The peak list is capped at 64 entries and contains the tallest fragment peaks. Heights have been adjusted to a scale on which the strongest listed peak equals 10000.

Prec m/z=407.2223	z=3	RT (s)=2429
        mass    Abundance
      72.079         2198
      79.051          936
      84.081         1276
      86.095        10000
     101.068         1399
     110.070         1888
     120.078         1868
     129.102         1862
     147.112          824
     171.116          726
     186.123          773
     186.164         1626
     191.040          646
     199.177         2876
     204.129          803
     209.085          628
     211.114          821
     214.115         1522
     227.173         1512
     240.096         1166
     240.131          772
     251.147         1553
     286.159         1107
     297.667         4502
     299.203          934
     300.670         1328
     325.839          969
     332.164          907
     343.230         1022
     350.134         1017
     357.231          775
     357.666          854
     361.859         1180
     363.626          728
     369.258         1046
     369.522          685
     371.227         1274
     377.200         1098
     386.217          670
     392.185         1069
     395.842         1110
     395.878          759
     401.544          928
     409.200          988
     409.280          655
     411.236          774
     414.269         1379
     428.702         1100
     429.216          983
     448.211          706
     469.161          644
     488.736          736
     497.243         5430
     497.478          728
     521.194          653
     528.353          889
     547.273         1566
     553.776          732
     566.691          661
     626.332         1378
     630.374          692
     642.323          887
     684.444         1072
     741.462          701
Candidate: LIHFDGKFDK (highly likely, 85%)
Modified residues: none | Elemental formula: C58H86N14O15 | Calculated monoisotopic mass: 1218.6397 Da | Share of listed intensity explained: 47% | Cleavages seen: 6 of 9 | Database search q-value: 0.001 | From protein: Protein disulfide-isomerase (L484_007658, W9RV77) | Residues: 284-293 | Order not fixed by the main ion series: F4-D5, G6-K7, F8-D9
Matched peaks:
84.081  imm. K-17
86.095  imm. L/I
110.070  imm. H
120.078  imm. F
129.102  y(1)-18
147.112  y(1)
199.177  a(2)
227.173  b(2)
297.667  y(5)^2
369.522  y(9)^3
392.185  y(3)-17
401.544  parent-17^3
409.200  y(3)
428.702  y(7)^2
488.736  y(8)-17^2
497.243  y(8)^2
553.776  y(9)^2
626.332  b(5)

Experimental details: Taxon: Morus alba. Morus alba cell suspension cultures were elicited with methyl-beta-cyclodextrin plus methyl jasmonate to study stilbene biosynthesis. Elicited and control cultures were sampled over a time course, and label-free proteomics was run at 24, 48 and 72 hours alongside RNA-seq used to reannotate the genome. Sample conditions: material: suspension culture cells; extract: total protein, phenol extraction, tryptic digest; time: 72 h. Digestion: trypsin. Spectra were recorded on 6550 iFunnel Q-TOF LC/MS using CID fragmentation.